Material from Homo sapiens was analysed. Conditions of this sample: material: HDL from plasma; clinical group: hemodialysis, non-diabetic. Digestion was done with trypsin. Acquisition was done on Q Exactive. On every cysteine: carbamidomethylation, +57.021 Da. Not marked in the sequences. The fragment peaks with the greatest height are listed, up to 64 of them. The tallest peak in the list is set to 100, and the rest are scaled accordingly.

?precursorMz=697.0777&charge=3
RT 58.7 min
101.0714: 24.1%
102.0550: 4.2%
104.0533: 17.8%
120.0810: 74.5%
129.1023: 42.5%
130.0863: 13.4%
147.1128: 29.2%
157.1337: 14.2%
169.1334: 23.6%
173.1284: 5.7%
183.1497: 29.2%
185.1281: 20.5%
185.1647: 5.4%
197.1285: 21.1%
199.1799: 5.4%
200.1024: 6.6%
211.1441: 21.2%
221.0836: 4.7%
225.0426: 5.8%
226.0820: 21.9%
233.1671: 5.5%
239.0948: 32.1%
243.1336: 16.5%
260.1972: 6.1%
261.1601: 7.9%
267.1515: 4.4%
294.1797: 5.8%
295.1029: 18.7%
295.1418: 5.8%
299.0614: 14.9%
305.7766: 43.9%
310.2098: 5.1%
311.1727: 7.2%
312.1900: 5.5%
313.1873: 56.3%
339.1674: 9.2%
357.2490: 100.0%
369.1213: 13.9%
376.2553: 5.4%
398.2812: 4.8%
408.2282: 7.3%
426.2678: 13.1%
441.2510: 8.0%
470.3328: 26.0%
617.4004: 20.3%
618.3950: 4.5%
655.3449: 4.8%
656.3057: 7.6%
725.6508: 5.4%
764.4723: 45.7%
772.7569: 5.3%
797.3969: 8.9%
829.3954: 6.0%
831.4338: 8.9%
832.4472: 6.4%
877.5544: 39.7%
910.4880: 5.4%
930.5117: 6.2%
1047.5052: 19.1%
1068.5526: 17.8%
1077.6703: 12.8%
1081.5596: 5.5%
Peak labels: 147.11 [y1 +K], 260.20 [y2 +L], 357.25 [y3 +P], 470.33 [y4 +L], 617.40 [y5 +F], 764.47 [y6 +F], 877.55 [y7 +I], 1077.67 [y9 +SI], 185.13 [b2 +IA], 313.19 [b3 +Q], 426.27 [b4 +L], 129.10 [y1-18], 130.09 [y1-17], 618.40 [b6-18], 1081.56 [b11-18], 157.13 [a2], 183.15 [int LP-28], 200.10 [int AQ], 211.14 [int LP], 233.17 [int IF-28], 261.16 [int IF], 267.15 [int FF-28], 294.18 [int PLT-18], 295.14 [int FF], 312.19 [int PLT], 408.23 [int IFF], 101.07 [imm. Q], 104.05 [imm. M], 120.08 [imm. F]
Best match: IAQLPLTGSMSIIFFLPLK (high, 99%)
Formula: C101H165N21O24S
Calculated mass: 2088.2057 Da
Error: +2.7 ppm
Share of listed intensity explained: 64%
Protein match: Pigment epithelium-derived factor (SERPINF1, P36955)
Position in protein: 263-281
Measured neutral mass: 2088.211 Da
Order not fixed by the main ion series: I1-A2, P5-M10, S11-I12